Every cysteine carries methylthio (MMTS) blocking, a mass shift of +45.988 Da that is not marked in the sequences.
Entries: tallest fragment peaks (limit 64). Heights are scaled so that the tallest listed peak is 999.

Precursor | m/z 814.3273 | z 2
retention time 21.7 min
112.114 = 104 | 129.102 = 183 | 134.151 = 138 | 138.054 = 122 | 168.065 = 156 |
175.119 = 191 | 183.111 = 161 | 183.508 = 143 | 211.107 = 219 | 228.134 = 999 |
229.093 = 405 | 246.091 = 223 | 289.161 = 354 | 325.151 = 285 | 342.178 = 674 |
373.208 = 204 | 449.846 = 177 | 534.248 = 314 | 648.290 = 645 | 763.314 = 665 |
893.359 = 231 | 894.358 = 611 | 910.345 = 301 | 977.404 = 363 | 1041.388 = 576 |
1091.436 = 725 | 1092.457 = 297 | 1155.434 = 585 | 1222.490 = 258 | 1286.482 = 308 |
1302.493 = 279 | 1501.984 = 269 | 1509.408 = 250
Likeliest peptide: INNMNM[+15.9949]MDNNMNR
Confidence: likely
Could also be: INNMNMM[+15.9949]DNNMNR [long shot]
The doubt is over which residue is modified.
From protein: Uncharacterized protein MAL13P1.336-like (LOC103523358, A0A3Q0JK32)
Taxon: Diaphorina citri
Precursor neutral mass: 1626.640 Da
Annotation for the leading candidate: 175.119 (y1), 289.161 (y2), 534.248 (y4), 648.290 (y5), 763.314 (y6), 894.358 (y7), 1041.388 (y8), 1155.434 (y9), 1286.482 (y10), 228.134 (b2), 342.178 (b3), 1091.436 (y9-CH4SO), 211.107 (b2-NH3), 325.151 (b3-NH3), 229.093 (int NN), 246.091 (int NM)

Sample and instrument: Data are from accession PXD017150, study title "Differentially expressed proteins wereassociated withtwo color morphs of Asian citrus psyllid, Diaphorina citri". Sample species: Diaphorina citri. The sample was digested using trypsin. MS/MS acquired on Q Exactive.